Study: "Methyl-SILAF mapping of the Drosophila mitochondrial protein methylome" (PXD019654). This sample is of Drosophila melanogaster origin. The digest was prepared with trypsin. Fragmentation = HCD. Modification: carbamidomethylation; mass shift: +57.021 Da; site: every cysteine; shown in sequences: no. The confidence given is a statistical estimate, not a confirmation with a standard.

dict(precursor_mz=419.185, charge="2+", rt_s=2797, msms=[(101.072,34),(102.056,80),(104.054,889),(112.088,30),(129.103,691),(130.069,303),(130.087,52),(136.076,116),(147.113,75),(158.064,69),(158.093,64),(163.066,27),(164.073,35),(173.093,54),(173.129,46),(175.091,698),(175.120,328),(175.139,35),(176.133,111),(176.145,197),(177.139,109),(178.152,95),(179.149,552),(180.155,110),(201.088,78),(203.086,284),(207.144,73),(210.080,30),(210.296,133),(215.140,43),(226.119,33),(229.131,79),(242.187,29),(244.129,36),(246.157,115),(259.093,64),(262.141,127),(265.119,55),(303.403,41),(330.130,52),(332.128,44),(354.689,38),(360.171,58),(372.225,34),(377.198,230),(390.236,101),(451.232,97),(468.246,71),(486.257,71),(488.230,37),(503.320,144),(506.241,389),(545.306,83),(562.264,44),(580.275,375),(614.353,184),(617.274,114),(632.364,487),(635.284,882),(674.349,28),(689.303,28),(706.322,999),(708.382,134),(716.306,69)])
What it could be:
1) MAEEMAR - almost certain, 99%
Mods: none
Calculated monoisotopic mass: 836.3521 Da
Share of listed intensity explained: 51%
Bond coverage: 6 of 6
Source protein: Heat shock protein 22 (Hsp22, P02515)
Organism: Drosophila melanogaster
Order taken from the database: none
Fragment ions:
706.32: y6+
104.05: imm. M
635.28: y5+
175.09: a2+
506.24: y4+
175.12: y1+
203.09: b2+
377.20: y3+
246.16: y2+
617.27: y5-H2O+
102.06: imm. E
229.13: y2-NH3+
201.09: int. AE
259.09: int. EE
158.09: y1-NH3+
360.17: y3-NH3+
173.09: int. AE-CO
330.13: int. AEE
332.13: b3+
488.23: y4-H2O+
112.09: imm. R-NH3